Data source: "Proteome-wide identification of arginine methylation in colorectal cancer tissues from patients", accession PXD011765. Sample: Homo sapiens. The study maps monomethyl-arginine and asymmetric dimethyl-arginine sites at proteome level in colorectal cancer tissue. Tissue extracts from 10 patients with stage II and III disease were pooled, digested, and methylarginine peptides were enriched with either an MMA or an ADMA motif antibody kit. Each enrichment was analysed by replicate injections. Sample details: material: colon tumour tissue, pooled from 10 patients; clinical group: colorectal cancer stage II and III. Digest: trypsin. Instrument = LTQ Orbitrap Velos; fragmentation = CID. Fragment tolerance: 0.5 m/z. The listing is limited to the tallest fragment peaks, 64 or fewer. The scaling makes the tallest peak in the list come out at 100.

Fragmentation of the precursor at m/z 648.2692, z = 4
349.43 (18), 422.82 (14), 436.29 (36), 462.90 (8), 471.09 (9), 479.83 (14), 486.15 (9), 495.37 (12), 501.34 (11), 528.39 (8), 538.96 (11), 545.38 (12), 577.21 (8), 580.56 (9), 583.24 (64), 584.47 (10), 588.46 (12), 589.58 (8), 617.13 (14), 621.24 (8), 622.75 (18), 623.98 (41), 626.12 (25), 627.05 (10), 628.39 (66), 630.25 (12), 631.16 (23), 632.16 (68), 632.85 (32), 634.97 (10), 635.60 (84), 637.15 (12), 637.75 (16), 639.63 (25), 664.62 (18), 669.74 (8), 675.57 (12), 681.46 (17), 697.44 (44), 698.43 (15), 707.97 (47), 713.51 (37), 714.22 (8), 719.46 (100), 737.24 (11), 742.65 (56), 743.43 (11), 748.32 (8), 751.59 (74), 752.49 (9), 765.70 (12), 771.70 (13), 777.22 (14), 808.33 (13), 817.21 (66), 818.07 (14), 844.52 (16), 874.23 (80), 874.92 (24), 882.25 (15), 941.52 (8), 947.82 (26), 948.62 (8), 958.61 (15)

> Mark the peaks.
{"y4": 436.29, "y6": 697.44, "y7": 844.52, "y8": 958.61, "b14(2+)": 707.97, "b15(2+)": 751.59, "b16(2+)": 817.21, "b17(2+)": 874.23, "b18(3+)": 632.16, "y8-NH3": 941.52, "y3 or y6(2+)": 349.43, "y5 or b17(3+)": 583.24, "y6+i": 698.43}

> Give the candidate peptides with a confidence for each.
- GPPSR[+14.0157]GGHM[+15.9949]DDGGYSMNFNM[+15.9949]SSSR (95%)